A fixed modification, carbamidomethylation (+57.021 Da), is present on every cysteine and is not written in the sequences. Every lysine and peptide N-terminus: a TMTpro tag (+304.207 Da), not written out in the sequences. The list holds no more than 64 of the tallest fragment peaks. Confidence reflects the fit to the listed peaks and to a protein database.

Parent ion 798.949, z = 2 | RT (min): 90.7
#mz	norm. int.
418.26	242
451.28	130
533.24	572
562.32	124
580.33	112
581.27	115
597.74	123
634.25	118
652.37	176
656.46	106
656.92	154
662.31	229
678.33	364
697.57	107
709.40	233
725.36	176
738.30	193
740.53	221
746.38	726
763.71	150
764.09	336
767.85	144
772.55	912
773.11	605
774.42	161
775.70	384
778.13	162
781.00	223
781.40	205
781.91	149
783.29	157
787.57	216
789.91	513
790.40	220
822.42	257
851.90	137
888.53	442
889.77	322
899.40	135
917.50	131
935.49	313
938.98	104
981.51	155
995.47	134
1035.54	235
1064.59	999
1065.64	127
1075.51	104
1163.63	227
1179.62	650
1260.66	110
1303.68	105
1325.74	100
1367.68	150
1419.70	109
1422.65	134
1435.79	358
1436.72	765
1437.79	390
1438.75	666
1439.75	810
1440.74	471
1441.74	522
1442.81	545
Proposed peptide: LDELLFQSATR, very strong, 99%
Chemical formula: C65[13C]7H118N16[15N]2O22
Calculated monoisotopic mass: 1595.8844 Da
Share of listed intensity explained: 30%
Backbone bonds with an ion: 8 of 10
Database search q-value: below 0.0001
Protein match: HAD-superfamily hydrolase subfamily IA, variant 3 (KY5_7256, A0A291QLC2)
Location: 216-226
Protein's organism: Streptomyces formicae
Measured neutral mass: 1595.883 Da
Residues whose order the peaks leave open: S8-T10
Peak assignments:
b1 418.26
b2 533.24
y5 562.32
b3 662.31
y6 709.40
precursor-H2O++ 789.91
y7 822.42
b5 888.53
y8-H2O 917.50
y8 935.49
b6 1035.54
y9 1064.59
y9 iso1 1065.64
b7 1163.63
y10 1179.62
b9-H2O 1303.68
b10 1422.65

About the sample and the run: In terms of species, the sample is from Streptomyces formicae. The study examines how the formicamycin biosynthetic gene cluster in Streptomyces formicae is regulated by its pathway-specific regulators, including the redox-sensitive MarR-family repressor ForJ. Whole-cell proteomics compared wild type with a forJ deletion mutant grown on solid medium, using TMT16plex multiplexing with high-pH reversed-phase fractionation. Recorded for this sample: material: whole-cell biomass; medium: SFM agar; time: 5 days growth. Proteolysis was carried out with trypsin. Spectra were acquired by CID fragmentation; the instrument was Orbitrap Eclipse. The fragment scans are low resolution (about ±0.5 m/z).